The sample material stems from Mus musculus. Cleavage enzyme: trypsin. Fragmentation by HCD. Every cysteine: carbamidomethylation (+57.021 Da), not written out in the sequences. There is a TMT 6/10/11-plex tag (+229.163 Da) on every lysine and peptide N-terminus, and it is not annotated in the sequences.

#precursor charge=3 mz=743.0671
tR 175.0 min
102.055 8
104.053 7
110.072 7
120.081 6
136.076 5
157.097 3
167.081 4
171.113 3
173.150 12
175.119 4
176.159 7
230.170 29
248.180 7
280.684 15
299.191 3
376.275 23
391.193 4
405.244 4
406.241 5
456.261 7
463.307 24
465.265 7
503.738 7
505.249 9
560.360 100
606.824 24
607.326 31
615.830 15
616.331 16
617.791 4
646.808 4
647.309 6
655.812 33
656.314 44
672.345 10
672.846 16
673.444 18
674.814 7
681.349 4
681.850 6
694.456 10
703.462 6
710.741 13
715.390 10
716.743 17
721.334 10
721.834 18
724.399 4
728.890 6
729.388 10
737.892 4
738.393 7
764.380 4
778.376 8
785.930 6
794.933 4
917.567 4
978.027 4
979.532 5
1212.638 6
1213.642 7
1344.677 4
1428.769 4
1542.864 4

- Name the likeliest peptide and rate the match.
  S(+79.97)LDRLDSVDMLLPSK - 0.98

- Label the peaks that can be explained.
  {"560.360": "y3+", "656.314": "b9++ iso1", "655.812": "b9++", "607.326": "b9-H3PO4++ iso1", "230.170": "intact tag", "606.824": "b9-H3PO4++", "463.307": "y2+", "376.275": "y1+", "673.444": "y4+", "672.846": "b10-H3PO4++ iso1", "280.684": "y3++", "729.388": "b11-H3PO4++ iso1", "672.345": "b10-H3PO4++", "721.334": "b10++", "715.390": "y11-NH3++", "505.249": "b6++", "456.261": "b6-H3PO4++", "104.053": "imm M", "1213.642": "b9-H3PO4+ iso1", "647.309": "b9-H2O++ iso1", "1212.638": "b9-H3PO4+", "728.890": "b11-H3PO4++", "646.808": "b9-H2O++", "917.567": "y6+", "391.193": "b4++"}